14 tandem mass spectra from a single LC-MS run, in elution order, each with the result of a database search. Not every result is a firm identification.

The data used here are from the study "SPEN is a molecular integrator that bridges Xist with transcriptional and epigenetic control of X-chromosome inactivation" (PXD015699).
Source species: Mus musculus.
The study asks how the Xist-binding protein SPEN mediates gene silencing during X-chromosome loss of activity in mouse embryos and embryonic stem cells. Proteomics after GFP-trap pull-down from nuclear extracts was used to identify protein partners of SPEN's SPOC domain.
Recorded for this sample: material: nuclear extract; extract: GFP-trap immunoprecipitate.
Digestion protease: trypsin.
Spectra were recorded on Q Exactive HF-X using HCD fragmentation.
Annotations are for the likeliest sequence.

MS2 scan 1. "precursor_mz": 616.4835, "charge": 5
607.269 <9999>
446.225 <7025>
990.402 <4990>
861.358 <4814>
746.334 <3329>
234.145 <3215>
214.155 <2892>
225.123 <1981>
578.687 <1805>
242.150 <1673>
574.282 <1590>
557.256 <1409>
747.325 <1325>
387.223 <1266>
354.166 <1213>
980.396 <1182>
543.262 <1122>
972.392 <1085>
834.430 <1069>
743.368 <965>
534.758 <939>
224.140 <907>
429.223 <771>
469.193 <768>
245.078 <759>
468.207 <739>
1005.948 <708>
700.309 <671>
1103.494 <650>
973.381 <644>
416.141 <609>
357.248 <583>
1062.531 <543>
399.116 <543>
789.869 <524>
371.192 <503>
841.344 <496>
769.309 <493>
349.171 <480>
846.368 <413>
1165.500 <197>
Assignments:
429.22 → b4
534.76 → y10²⁺
543.26 → b5
700.31 → y13²⁺
743.37 → y8-H3PO4
789.87 → b15²⁺
841.34 → y8
846.37 → b8
1005.95 → b19²⁺
Possible sequences:
- RGSQNSSEHRPPASSTSEDVKAS[+79.9663]PSSANK (50%)
- RGSQNSSEHRPPASSTSEDVKASPS[+79.9663]SANK (15%)
- RGSQNSSEHRPPASSTSEDVKASPSS[+79.9663]ANK (15%)
- other (20%)

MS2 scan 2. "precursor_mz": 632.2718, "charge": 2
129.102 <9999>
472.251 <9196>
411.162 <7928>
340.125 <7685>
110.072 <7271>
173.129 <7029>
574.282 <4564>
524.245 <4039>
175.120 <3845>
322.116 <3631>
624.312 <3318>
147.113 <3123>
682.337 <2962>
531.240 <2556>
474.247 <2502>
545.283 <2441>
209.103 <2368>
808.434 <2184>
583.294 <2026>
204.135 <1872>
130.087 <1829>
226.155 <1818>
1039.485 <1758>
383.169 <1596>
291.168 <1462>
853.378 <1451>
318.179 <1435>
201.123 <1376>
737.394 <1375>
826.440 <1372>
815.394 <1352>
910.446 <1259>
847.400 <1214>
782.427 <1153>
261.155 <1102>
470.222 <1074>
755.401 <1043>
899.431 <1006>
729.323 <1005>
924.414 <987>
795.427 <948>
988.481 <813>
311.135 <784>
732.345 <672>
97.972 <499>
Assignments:
110.07 → imm. H
129.10 → y1-H2O
130.09 → y1-NH3
147.11 → y1
204.14 → y2
209.10 → int(HA)
261.16 → y3
318.18 → y4
322.12 → b3-H2O
340.13 → b3
383.17 → a4
411.16 → b4
472.25 → y6
524.25 → b5
531.24 → y11²⁺
583.29 → precursor-H3PO4²⁺
755.40 → y9-H3PO4
826.44 → y10-H3PO4
853.38 → y9
924.41 → y10
Possible sequences:
- SDHALTS[+79.9663]PGGGGK (85%)
- SDHALT[+79.9663]SPGGGGK (10%)
Calculated mass: 1262.5292 Da; Source protein: Nuclear receptor corepressor 2 (Ncor2, Q9WU42)

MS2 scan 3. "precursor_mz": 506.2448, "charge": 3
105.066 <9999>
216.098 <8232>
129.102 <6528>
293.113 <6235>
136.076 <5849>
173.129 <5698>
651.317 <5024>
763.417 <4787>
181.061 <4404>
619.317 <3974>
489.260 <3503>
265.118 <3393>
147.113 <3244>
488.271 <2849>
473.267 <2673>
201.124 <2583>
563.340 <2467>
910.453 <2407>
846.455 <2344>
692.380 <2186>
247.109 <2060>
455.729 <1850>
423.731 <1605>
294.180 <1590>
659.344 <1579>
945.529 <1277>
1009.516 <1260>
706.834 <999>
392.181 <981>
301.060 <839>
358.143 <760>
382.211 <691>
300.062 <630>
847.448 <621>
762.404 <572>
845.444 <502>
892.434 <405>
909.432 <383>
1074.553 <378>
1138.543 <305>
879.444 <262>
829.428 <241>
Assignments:
136.08 → imm. Y
216.10 → b2
382.21 → y6²⁺
392.18 → int(YEV)
423.73 → y7-CH4SO²⁺
455.73 → y7²⁺
563.34 → y4
619.32 → y10-CH4SO²⁺
651.32 → y10²⁺
692.38 → y5
706.83 → y11-NH3²⁺
763.42 → y6
846.46 → y7-CH4SO
892.43 → y7-H2O
910.45 → y7
1009.52 → y8
Possible sequences:
- SQYEVM[+15.9949]AEQNR[+10.0083]K[+8.0142] (99%)
Calculated mass: 1515.7107 Da

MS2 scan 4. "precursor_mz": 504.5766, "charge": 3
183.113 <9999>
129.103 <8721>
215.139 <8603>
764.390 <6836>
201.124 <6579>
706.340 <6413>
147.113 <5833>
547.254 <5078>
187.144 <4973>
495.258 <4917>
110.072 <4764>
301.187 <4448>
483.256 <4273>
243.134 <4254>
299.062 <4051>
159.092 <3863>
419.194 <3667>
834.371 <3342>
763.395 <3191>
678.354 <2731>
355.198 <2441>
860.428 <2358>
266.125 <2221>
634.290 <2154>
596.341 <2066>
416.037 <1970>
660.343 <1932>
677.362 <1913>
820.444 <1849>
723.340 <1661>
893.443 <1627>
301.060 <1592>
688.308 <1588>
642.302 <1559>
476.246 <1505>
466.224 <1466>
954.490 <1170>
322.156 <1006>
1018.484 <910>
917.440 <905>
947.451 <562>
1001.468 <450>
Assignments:
110.07 → imm. H
201.12 → a2
266.13 → int(AGH)
322.16 → y5-NH3²⁺
355.20 → y3-CH4SO
419.19 → y3
483.26 → y4-CH4SO
547.25 → y4
596.34 → y5-CH4SO
642.30 → y11²⁺
660.34 → y5
834.37 → b8-H2O
917.44 → y7
947.45 → b9-H2O
954.49 → y8-CH4SO
1001.47 → y8-NH3
1018.48 → y8
Possible sequences:
- EVAGHTEQLQM[+15.9949]SR[+10.0083] (99%)
Calculated mass: 1510.7074 Da

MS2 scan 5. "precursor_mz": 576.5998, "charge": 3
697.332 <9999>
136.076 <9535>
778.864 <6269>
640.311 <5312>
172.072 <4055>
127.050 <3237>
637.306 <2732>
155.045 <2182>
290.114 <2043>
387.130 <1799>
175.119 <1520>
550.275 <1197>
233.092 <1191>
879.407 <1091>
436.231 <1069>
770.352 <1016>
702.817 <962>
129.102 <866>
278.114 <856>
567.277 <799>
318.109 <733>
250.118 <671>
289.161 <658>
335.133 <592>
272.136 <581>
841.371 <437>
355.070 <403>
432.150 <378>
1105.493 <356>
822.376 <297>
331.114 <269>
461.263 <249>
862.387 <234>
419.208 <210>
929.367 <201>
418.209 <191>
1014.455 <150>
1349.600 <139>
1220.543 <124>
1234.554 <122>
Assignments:
136.08 → imm. Y
155.05 → b2-NH3
172.07 → b2
175.12 → y1
250.12 → int(NY-CO)
272.14 → y2-NH3
278.11 → int(NY)
289.16 → y2
318.11 → b3-NH3
335.13 → b3
419.21 → y3-NH3
432.15 → b4-NH3
436.23 → y3
550.28 → y4
567.28 → y10-NH3²⁺
637.31 → y5
640.31 → y11²⁺
697.33 → y12²⁺
770.35 → y13-NH3²⁺
778.86 → y13²⁺
862.39 → y8-NH3
879.41 → y8
Possible sequences:
- GNYNESR[+28.0313]GGQSNFNR (85%)
- other (15%)
Calculated mass: 1726.7772 Da; Source protein: Protein virilizer homolog (Virma, A2AIV2)

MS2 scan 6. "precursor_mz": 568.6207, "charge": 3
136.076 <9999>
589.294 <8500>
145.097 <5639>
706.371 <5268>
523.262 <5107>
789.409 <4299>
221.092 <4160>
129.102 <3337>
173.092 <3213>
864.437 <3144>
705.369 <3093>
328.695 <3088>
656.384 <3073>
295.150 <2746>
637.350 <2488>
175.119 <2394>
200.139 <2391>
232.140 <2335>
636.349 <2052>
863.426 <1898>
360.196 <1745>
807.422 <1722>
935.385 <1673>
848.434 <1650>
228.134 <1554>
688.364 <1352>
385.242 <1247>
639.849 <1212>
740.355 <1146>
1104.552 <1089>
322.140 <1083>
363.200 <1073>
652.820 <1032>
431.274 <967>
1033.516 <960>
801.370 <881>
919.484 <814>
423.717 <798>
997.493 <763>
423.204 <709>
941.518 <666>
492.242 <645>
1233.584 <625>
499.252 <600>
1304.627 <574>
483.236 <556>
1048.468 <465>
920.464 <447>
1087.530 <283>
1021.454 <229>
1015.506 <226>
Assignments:
173.09 → b3²⁺
175.12 → y1
295.15 → y5²⁺
363.20 → y3
492.24 → y4
499.25 → b10-H2O²⁺
589.29 → y5
688.36 → y6
789.41 → y7
801.37 → b8
997.49 → b10-H2O
1015.51 → b10
Possible sequences:
- ESKPSGNTLTVPETSR picked at isotope +1 (60%)
- ESKPSGN[+0.9840]TLTVPETSR (30%)
Source protein: Lysine-specific demethylase 6A (Kdm6a, O70546)
Another precursor seems to contribute: TANLAEANASEEDKIK (3+), giving y7 848.43, y9 1033.52, y10 1104.55, y12 1304.63

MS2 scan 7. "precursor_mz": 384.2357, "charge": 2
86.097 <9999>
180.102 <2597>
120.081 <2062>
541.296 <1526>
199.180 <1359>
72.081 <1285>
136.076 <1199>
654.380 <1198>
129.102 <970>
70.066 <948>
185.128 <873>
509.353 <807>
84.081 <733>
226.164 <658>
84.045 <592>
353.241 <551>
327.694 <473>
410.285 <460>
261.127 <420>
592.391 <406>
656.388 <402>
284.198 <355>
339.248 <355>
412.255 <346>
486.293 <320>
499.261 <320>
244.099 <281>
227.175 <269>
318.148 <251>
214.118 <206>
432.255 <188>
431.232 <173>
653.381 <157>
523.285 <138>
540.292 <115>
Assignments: no assignments
Possible sequences: unknown

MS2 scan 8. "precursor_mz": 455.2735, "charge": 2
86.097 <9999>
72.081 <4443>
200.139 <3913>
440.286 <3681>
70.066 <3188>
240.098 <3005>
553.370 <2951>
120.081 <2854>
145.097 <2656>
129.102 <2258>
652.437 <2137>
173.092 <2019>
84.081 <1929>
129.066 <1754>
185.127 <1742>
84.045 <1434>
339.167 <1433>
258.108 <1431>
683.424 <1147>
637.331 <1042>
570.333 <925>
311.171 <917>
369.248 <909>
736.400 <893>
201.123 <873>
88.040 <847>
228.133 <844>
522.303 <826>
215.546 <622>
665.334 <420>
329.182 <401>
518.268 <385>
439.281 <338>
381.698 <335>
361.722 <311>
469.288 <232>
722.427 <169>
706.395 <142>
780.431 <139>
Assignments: no assignments
Possible sequences: no confident match

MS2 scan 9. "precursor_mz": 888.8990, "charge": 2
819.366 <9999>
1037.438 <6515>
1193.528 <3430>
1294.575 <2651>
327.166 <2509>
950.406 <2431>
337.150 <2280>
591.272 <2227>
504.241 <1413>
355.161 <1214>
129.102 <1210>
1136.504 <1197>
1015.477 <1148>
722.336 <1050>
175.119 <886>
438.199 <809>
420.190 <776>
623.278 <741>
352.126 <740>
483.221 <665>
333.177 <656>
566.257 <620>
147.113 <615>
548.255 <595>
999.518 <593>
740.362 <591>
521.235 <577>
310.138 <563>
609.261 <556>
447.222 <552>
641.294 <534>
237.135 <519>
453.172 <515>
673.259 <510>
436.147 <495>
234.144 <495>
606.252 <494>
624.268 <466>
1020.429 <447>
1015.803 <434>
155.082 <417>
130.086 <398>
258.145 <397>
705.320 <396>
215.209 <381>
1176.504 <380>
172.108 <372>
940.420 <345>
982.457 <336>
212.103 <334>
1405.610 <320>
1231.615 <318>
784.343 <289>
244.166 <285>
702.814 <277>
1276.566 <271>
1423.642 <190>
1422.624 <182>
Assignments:
129.10 → y1-H2O
130.09 → y1-NH3
147.11 → y1
258.15 → y2-H2O
327.17 → a4
333.18 → y3
337.15 → b4-H2O
355.16 → b4
447.22 → y4
483.22 → b5
504.24 → y5
566.26 → b6-H2O
591.27 → y6
623.28 → b7-H2O
624.27 → b7-NH3
641.29 → b7
702.81 → y14-H2O²⁺
740.36 → b8
819.37 → y8
940.42 → b10-H2O
950.41 → y9
1037.44 → y10
1136.50 → y11
1176.50 → y12-NH3
1193.53 → y12
1276.57 → y13-H2O
1294.58 → y13
1405.61 → y14-NH3
1422.62 → y14
Possible sequences:
- LD[-18.0106]GSQTGVSMPMSGNGEK (60%)
- LDGS[-18.0106]QTGVSMPMSGNGEK (30%)
- other (10%)
Source protein: Sal-like protein 4 (Sall4, Q8BX22)

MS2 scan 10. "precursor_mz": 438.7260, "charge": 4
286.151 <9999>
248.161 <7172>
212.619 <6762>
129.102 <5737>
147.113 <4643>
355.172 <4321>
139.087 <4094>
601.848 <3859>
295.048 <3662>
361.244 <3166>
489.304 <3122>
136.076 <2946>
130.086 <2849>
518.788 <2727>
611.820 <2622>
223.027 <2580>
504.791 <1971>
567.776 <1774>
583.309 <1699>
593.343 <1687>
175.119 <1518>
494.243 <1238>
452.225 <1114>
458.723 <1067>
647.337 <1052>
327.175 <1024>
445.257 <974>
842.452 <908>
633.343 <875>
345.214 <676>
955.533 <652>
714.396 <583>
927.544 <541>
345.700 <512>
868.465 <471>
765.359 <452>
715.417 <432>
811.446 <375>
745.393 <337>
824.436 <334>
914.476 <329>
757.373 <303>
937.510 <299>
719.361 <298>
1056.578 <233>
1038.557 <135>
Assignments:
129.10 → y1-H2O
130.09 → y1-NH3
147.11 → y1
248.16 → y2
286.15 → b2
355.17 → b3-H3PO4
361.24 → y3
445.26 → b8-H3PO4²⁺
452.23 → b4-H3PO4
458.72 → b7²⁺
489.30 → y5
494.24 → b8²⁺
518.79 → b9-H3PO4²⁺
567.78 → b9²⁺
583.31 → b10-H3PO4²⁺
601.85 → y11²⁺
611.82 → b11-H3PO4²⁺
647.34 → b12-H3PO4²⁺
714.40 → int(PIRAFE)
Possible sequences:
- RES[+79.9663]PPIRAFEGAITK (98%)
Calculated mass: 1750.8767 Da; Source protein: Nuclear receptor corepressor 1 (Ncor1, Q60974)

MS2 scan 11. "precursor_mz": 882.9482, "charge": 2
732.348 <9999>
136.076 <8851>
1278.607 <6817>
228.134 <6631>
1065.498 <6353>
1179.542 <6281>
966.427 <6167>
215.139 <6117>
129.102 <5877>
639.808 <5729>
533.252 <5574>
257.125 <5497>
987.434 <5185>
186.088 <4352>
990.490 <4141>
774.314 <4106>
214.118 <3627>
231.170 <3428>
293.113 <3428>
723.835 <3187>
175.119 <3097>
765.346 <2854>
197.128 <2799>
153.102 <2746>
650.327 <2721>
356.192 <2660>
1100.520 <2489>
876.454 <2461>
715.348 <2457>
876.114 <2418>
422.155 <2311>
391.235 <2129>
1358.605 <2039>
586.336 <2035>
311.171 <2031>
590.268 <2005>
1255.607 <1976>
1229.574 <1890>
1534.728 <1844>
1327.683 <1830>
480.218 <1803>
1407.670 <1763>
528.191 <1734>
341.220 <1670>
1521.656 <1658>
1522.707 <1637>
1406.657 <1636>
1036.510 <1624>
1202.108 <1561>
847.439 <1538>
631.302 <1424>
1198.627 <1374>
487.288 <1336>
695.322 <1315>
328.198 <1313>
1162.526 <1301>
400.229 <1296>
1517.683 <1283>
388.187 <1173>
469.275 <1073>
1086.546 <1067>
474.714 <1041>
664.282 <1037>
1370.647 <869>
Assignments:
228.13 → int(GAV)
231.17 → y2
257.13 → int(QGA)
341.22 → y4-H2O
356.19 → int(VQGA)
474.71 → b9-H2O²⁺
480.22 → b4
487.29 → y5
533.25 → b10²⁺
590.27 → b11²⁺
639.81 → b12²⁺
650.33 → b6
695.32 → b13-NH3²⁺
723.84 → b14-NH3²⁺
732.35 → b14²⁺
765.35 → b7
966.43 → b9
1065.50 → b10
1179.54 → b11
1278.61 → b12
1406.66 → b13
1407.67 → b13 isotope
1534.73 → b15
Possible sequences:
- HVQN[+0.9840]GLDSNVNVQGAVL (90%)
- HVQ[+0.9840]NGLDSNVNVQGAVL (5%)
Calculated mass: 1763.8802 Da; Source protein: Pre-mRNA-splicing regulator WTAP (Wtap, E0CYH0)

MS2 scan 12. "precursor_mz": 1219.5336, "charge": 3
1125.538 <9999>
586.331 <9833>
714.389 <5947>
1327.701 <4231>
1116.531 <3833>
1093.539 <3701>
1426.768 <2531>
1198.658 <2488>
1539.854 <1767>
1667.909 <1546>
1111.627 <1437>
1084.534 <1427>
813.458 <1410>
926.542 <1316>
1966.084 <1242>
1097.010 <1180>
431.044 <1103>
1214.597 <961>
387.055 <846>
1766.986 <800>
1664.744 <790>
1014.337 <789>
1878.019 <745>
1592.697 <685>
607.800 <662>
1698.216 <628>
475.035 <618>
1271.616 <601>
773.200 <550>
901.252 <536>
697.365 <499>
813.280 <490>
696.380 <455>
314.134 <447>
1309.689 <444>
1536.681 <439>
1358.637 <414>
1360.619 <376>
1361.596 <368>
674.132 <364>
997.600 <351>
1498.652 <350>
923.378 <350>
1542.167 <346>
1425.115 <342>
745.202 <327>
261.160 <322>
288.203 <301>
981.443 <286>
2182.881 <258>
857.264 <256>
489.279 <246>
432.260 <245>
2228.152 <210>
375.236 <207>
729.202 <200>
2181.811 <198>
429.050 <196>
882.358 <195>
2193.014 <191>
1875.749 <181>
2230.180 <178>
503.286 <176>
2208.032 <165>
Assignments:
261.16 → b2
503.29 → y4
607.80 → y11²⁺
1116.53 → y19²⁺
1214.60 → y11
1271.62 → y12
1358.64 → y13
1425.12 → y24²⁺
1498.65 → y25²⁺
1542.17 → y26²⁺
1592.70 → y27²⁺
Possible sequences:
- LFPDTSFQ[+0.9840]EDEDYRDFEYSGPPPSAMMNLEK (55%)
- LFPDTSFQEDEDYRDFEYSGPPPSAMMNLEK picked at isotope +1 (30%)
- other (15%)
Source protein: Regulation of nuclear pre-mRNA domain-containing protein 2 (Rprd2, Q6NXI6)

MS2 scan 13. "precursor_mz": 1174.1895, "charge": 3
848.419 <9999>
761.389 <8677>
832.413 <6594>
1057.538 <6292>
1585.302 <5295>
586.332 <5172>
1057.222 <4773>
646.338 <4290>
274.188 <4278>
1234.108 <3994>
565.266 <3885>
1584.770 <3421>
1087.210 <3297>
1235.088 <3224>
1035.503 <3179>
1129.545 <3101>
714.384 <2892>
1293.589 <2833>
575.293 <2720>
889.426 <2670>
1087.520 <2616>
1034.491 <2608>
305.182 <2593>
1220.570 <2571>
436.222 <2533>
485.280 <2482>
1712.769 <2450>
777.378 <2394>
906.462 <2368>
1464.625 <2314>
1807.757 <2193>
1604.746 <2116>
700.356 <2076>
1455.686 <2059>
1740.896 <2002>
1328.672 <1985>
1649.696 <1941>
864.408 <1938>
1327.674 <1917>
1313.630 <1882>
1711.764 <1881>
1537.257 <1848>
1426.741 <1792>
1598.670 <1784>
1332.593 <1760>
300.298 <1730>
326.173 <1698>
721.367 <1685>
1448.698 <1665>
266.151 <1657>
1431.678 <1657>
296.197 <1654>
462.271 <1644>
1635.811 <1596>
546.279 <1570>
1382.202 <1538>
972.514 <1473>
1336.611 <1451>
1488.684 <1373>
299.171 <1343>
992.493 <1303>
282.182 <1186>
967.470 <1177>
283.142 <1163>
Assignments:
299.17 → int(QLG)
305.18 → y3
326.17 → int(PVE)
436.22 → y4
565.27 → y5
575.29 → b5
646.34 → b6
761.39 → y7
832.41 → b7
848.42 → y8
889.43 → b8
1034.49 → y9
1035.50 → y9 isotope
1087.52 → y10-H2O
1220.57 → y11
1332.59 → y12-NH3
1464.63 → y13
1649.70 → y15
1712.77 → b15
1807.76 → y17
Possible sequences:
- DGRVFAWGM[+15.9949]GTNYQLGTGQDEDAWSPVEMTGK picked at isotope +1 (80%)
- DGRVFAWGM[+15.9949]GTN[+0.9840]YQLGTGQDEDAWSPVEMTGK (5%)
- other (15%)
Source protein: Regulator of chromosome condensation (Rcc1, Q8VE37)

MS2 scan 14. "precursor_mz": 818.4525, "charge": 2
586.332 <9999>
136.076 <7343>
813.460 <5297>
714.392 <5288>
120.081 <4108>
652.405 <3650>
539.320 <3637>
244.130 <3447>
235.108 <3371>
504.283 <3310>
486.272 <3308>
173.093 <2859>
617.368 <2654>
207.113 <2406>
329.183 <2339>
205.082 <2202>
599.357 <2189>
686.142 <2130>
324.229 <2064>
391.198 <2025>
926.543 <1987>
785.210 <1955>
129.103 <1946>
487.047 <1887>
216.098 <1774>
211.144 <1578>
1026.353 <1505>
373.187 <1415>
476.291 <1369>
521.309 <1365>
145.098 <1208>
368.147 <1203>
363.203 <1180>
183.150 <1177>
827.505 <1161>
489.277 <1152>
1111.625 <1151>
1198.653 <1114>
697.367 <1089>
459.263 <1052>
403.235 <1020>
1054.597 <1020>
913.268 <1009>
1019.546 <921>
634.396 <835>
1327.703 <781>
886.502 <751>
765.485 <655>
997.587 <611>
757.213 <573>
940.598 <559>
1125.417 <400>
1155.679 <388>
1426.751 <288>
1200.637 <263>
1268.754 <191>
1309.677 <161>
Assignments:
120.08 → imm. F
136.08 → imm. Y
145.10 → a2
173.09 → b2
205.08 → y2
244.13 → b3
324.23 → int(LLP)
329.18 → int(LSQ)
363.20 → a4
368.15 → y3
373.19 → b4-H2O
391.20 → b4
403.24 → int(AAFL)
476.29 → a5
486.27 → b5-H2O
504.28 → b5
539.32 → int(PILSQ)
599.36 → b6-H2O
617.37 → b6
652.41 → int(PILSQI)
827.51 → b8
940.60 → b9
1019.55 → y9
1155.68 → b11
1268.75 → b12
Possible sequences:
- TAAFLLPILSQIYAD (99%)
Calculated mass: 1634.8920 Da; Source protein: ATP-dependent RNA helicase DDX3X (Ddx3x, Q62167); Specificity: one end was not made by the enzyme